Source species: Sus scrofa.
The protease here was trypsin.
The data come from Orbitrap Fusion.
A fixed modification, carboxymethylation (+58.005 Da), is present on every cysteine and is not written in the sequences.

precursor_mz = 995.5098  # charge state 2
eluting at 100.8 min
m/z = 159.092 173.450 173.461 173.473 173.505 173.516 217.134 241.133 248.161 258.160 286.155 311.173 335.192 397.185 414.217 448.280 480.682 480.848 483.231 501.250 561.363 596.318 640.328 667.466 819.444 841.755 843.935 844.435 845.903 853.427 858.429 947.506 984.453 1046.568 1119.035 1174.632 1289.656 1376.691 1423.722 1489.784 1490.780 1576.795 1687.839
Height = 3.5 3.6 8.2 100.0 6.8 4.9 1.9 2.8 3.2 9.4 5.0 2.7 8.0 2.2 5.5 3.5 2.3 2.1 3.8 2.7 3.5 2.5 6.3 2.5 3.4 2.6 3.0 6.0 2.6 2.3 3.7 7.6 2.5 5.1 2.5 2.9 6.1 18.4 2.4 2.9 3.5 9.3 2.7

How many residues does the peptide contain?
Length: 17 residues.

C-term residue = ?
Lysine, written K.

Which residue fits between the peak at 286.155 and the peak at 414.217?
Observed difference: 128.062. Matching residue: glutamine (Q). Residue mass: 128.059.

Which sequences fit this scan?
WVQSLSDQVQEELLSTK
Confidence: 0.99

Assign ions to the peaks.
159.092 -> W immonium; 248.161 -> y2; 258.160 -> a2; 286.155 -> b2; 335.192 -> y3; 397.185 -> b3-NH3; 414.217 -> b3; 448.280 -> y4; 483.231 -> b4-H2O; 501.250 -> b4; 561.363 -> y5; 596.318 -> b5-H2O; 819.444 -> y7; 843.935 -> y15-H2O(2+); 844.435 -> y15-NH3(2+); 947.506 -> y8; 1046.568 -> y9; 1174.632 -> y10; 1289.656 -> y11; 1376.691 -> y12; 1489.784 -> y13; 1490.780 -> y13 M+1; 1576.795 -> y14; 1687.839 -> y15-NH3

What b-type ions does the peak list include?
b2, b3 and b4.

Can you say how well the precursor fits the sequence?
Taking 995.5100 as the calculated m/z, the error equals -0.2 ppm.

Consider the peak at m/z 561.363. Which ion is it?
m/z 561.363 = y5; the last 5 residues (LLSTK), charge 1+.

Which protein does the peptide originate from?
Apolipoprotein E (APOE, P18650), residues 56 to 72 (other genes whose proteins hold it: 3).